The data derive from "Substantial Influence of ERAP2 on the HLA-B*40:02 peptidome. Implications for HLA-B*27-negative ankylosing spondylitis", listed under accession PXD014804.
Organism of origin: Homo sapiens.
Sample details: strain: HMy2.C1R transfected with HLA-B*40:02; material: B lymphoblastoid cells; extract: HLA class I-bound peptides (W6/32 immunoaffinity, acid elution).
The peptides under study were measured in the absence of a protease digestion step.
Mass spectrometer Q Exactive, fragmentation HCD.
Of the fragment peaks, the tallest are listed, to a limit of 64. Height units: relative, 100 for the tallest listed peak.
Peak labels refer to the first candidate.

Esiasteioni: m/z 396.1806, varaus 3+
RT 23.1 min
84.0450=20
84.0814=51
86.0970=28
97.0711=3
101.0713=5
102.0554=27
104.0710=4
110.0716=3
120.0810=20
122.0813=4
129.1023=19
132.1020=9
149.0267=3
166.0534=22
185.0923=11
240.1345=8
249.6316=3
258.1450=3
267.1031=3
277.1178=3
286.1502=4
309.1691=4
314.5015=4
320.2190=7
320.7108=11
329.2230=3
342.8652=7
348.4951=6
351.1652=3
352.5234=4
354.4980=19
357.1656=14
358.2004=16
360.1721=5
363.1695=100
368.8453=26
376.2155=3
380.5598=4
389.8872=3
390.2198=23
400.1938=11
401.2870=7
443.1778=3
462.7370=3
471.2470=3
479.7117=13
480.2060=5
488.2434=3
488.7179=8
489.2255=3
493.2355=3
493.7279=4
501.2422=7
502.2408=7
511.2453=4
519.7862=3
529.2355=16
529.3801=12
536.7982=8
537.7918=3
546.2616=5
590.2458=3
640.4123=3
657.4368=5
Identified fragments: 84.05 immonium E-18; 84.08 immonium K-17; 102.06 immonium E; 120.08 immonium F; 166.05 y1; 240.13 b2-18; 249.63 b4-17(2+); 258.15 b2; 267.10 y2; 502.24 b8-18(2+); 511.25 b8(2+)
Proposed sequence: KEKEFEETM(ox)
Reliability: 0.90
Modifications: oxidation on M9; Formula: C50H79N11O20S; Calculated mass: 1185.5224 Da; Precursor mass error: -2.0 ppm; Protein: Dynactin subunit 1 (DCTN1, Q14203); Residues: 1008-1016
Likely also present: RENEQKRIL, charge 3, m/z 395.89; its peaks: 132.10 y1; 286.15 b2; 400.19 b3; 401.29 y3; 529.24 b4; 529.38 y4; 657.44 y5